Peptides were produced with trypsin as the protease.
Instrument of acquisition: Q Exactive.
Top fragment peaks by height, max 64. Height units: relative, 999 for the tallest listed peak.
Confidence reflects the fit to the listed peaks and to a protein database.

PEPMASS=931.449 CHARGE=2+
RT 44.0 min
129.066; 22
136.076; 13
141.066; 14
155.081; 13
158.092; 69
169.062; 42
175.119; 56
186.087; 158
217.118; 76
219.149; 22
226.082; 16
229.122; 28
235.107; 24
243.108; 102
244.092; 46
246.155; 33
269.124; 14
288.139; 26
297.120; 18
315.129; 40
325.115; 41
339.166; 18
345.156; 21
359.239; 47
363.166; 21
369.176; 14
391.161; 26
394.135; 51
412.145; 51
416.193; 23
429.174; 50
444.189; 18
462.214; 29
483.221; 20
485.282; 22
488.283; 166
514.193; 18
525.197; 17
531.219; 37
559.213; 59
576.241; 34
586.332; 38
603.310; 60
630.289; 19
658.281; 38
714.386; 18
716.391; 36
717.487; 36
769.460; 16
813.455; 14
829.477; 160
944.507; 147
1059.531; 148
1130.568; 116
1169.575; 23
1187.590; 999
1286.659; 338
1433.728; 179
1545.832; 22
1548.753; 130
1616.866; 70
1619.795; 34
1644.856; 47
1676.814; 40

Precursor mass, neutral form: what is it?
Evaluating 2 × (m/z − 1.00728) gives 1860.883 Da.

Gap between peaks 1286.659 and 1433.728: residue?
For a gap of 147.069, the match is phenylalanine (F), with residue mass 147.068.

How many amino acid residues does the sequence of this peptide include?
Residues: 18.

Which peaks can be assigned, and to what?
1187.590 y11, 1286.659 y12, 1433.728 y13, 488.283 y4, 829.477 y7, 186.087 b2, 1059.531 y9, 944.507 y8, 1548.753 y14, 1130.568 y10, 243.108 b3, 158.092 a2, 603.310 y5, 559.213 b6-NH3, 175.119 y1, 412.145 b5-NH3, 429.174 b5, 359.239 y3, 244.092 internal GAD, 169.062 b2-NH3, 315.129 internal AGAD, 1676.814 y16, 658.281 b7-NH3, 716.391 y6, 576.241 b6, 1619.795 y15, 246.155 y2, 391.161 internal GADF, 1169.575 y11-H2O, 129.066 internal AG, 297.120 b4-NH3, 226.082 b3-NH3

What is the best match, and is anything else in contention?
NAGADFVGADDLIDEIAR
Estimated confidence: confident, 99%